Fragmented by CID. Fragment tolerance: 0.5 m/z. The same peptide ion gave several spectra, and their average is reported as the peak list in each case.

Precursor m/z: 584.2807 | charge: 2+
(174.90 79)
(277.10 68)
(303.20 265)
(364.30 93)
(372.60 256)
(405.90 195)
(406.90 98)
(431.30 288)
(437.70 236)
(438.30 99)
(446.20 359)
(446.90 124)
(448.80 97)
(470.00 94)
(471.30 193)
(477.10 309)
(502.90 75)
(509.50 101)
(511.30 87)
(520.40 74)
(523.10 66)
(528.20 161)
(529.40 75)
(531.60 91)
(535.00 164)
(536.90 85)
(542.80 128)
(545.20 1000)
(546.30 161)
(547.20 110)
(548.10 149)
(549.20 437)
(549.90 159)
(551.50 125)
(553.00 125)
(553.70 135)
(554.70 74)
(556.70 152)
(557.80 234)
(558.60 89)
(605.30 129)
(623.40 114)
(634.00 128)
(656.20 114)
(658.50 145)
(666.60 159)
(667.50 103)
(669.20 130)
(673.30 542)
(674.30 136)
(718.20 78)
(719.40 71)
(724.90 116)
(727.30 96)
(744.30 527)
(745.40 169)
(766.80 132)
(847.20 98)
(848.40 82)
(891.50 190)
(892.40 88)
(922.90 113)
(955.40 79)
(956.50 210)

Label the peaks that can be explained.
174.90 y1+, 303.20 y2+, 431.30 y3+, 545.20 y4+, 673.30 y5+, 744.30 y6+, 891.50 y7+, 446.20 y7++, 277.10 b2+, 623.40 b5+, 528.20 y4-NH3+, 727.30 y6-NH3+, 477.10 b4-H2O+, 605.30 b5-H2O+, 546.30 y4+ M+1, 674.30 y5+ M+1, 745.40 y6+ M+1, 892.40 y7+ M+1

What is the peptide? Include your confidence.
EFFAQNQQR 99%

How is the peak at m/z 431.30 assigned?
The annotation at m/z 431.30 is y3+, which stands for the last 3 residues (QQR), charge 1+.

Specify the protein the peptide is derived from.
Pre-mRNA-splicing factor cwf5 (cwf5, O59800), residues 114 to 122.